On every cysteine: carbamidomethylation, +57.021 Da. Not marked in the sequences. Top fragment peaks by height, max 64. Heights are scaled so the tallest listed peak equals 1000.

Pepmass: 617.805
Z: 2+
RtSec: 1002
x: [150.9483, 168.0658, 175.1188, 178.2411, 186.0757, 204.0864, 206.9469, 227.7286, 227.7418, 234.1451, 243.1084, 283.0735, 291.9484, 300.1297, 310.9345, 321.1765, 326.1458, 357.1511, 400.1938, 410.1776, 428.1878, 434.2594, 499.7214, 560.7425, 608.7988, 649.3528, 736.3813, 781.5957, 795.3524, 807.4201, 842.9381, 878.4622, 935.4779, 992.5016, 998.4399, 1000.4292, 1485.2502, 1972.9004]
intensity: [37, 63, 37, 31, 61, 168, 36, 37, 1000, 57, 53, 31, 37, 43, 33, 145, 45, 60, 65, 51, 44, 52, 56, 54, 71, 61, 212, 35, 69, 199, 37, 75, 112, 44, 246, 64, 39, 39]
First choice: AGGGGGAASSQLSSK
Confidence in the match: 0.99
Alternatives: none close
PTMs: none
Elemental formula: C48H83N17O21
Monoisotopic mass: 1233.5949 Da
Explained intensity: 37%
Bond coverage: 9 of 14
Matched peaks: [(736.3813, "y7"), (807.4201, "y8"), (321.1765, "y3"), (935.4779, "y10"), (878.4622, "y9"), (608.7988, "prec-18^2"), (400.1938, "a7"), (649.3528, "y6"), (357.1511, "b6"), (234.1451, "y2"), (243.1084, "b4"), (434.2594, "y4"), (410.1776, "b7-18"), (428.1878, "b7"), (992.5016, "y11"), (300.1297, "b5")]

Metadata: The digesting enzyme was trypsin. Fragmentation type: HCD.